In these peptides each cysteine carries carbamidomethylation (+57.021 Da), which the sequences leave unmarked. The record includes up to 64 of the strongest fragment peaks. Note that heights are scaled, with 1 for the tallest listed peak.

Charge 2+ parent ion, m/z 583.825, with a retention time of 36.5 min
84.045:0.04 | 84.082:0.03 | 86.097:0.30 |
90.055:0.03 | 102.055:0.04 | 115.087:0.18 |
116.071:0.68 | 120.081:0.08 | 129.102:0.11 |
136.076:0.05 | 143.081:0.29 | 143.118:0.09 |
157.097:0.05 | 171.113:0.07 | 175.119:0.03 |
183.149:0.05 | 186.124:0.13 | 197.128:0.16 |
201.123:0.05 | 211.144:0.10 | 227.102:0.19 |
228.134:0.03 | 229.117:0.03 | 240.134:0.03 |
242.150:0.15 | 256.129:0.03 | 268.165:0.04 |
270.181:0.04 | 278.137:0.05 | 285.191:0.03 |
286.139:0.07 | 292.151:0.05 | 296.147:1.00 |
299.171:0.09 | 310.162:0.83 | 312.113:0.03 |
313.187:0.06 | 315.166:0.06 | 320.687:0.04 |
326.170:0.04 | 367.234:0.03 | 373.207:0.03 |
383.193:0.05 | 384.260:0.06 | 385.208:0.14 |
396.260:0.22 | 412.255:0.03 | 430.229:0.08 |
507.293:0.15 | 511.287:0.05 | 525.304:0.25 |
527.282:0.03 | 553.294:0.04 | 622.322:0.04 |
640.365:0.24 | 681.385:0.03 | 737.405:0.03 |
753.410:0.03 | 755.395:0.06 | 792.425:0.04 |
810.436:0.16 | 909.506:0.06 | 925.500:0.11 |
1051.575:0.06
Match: AAVGLDPLGKEP - 99%
Mods: none | Formula: C52H87N13O17 | Bonds covered: 8 of 11 | Species: Myxococcus xanthus | Stretches of unproven order: P7-L8, K10-E11
Peak identities:
84.045:0.04 imm. E-H2O | 84.082:0.03 imm. K-NH3 | 86.097:0.30 imm. L/I |
90.055:0.03 none | 102.055:0.04 imm. E | 115.087:0.18 a2+ |
116.071:0.68 y1+ | 120.081:0.08 none | 129.102:0.11 none |
136.076:0.05 none | 143.081:0.29 b2+ | 143.118:0.09 none |
157.097:0.05 none | 171.113:0.07 none | 175.119:0.03 none |
183.149:0.05 none | 186.124:0.13 none | 197.128:0.16 none |
201.123:0.05 none | 211.144:0.10 none | 227.102:0.19 y2-H2O+ |
228.134:0.03 AVG internal | 229.117:0.03 none | 240.134:0.03 none |
242.150:0.15 b3+ | 256.129:0.03 none | 268.165:0.04 PLG internal |
270.181:0.04 VGL internal | 278.137:0.05 none | 285.191:0.03 none |
286.139:0.07 GLD internal | 292.151:0.05 none | 296.147:1.00 none |
299.171:0.09 b4+ | 310.162:0.83 none | 312.113:0.03 none |
313.187:0.06 none | 315.166:0.06 GKE internal | 320.687:0.04 y6++ |
326.170:0.04 LDP internal | 367.234:0.03 none | 373.207:0.03 y3+ |
383.193:0.05 GLDP internal | 384.260:0.06 a5+ | 385.208:0.14 VGLD internal |
396.260:0.22 PLGK internal | 412.255:0.03 b5+ | 430.229:0.08 y4+ |
507.293:0.15 none | 511.287:0.05 none | 525.304:0.25 y5-H2O+ |
527.282:0.03 b6+ | 553.294:0.04 none | 622.322:0.04 none |
640.365:0.24 y6+ | 681.385:0.03 none | 737.405:0.03 none |
753.410:0.03 none | 755.395:0.06 y7+ | 792.425:0.04 none |
810.436:0.16 none | 909.506:0.06 none | 925.500:0.11 y9+ |
1051.575:0.06 b11+

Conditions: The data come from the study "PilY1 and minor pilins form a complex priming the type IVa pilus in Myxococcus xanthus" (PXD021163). Organism(s): Myxococcus xanthus DK 1622. Recorded for this sample: strain: DK1622 derivative. The digesting enzyme was trypsin. Note that the instrument was Q Exactive.